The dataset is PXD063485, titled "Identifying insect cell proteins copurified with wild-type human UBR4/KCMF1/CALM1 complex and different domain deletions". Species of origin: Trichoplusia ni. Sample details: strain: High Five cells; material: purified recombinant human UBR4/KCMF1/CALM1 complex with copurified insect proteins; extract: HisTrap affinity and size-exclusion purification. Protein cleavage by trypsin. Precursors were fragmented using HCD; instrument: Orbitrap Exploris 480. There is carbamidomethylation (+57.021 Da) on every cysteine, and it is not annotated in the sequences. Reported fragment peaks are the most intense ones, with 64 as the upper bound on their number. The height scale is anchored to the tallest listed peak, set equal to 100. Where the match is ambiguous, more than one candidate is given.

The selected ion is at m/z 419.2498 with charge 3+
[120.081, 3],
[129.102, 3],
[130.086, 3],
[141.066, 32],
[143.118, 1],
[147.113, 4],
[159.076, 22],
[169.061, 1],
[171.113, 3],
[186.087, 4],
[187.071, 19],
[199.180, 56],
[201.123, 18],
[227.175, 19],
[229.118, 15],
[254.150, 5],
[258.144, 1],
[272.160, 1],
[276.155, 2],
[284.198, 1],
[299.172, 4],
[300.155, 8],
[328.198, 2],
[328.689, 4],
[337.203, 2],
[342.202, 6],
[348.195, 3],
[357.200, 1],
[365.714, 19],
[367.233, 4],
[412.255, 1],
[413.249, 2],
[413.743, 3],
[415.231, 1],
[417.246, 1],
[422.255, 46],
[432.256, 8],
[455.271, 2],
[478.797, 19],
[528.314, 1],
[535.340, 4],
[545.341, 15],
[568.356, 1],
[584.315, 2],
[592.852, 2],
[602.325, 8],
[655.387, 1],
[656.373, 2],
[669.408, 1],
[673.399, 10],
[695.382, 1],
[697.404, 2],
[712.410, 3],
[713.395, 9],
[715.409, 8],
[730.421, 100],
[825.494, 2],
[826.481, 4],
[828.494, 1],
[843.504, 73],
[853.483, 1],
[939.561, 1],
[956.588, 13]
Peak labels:
147.11: y1
276.16: y2
432.26: y3
545.34: y4
673.40: y5
337.20: y5++
730.42: y6
365.71: y6++
843.50: y7
422.26: y7++
956.59: y8
478.80: y8++
535.34: y9++
592.85: y10++
187.07: b2
300.16: b3
129.10: y1-H2O
130.09: y1-NH3
258.14: y2-H2O
415.23: y3-NH3
528.31: y4-NH3
655.39: y5-H2O
656.37: y5-NH3
328.20: y5-H2O++
328.69: y5-NH3++
712.41: y6-H2O
713.40: y6-NH3
357.20: y6-NH3++
825.49: y7-H2O
826.48: y7-NH3
413.74: y7-NH3++
939.56: y8-NH3
169.06: b2-H2O
159.08: a2
272.16: a3
413.25: prec-H2O+++
143.12: int(LG-CO)
171.11: int(LG)
186.09: int(GQ)
199.18: int(II-CO)
201.12: int(DI-CO)
227.18: int(II)
229.12: int(DI)
284.20: int(ILG)
299.17: int(LGQ)
342.20: int(DII)
412.26: int(ILGQ)
455.27: int(GQIR)
Best candidate: ADIILGQIREK (firm, 99%)
Explained intensity: 88%
Backbone bonds with an ion: 10 of 10
Order taken from the database: none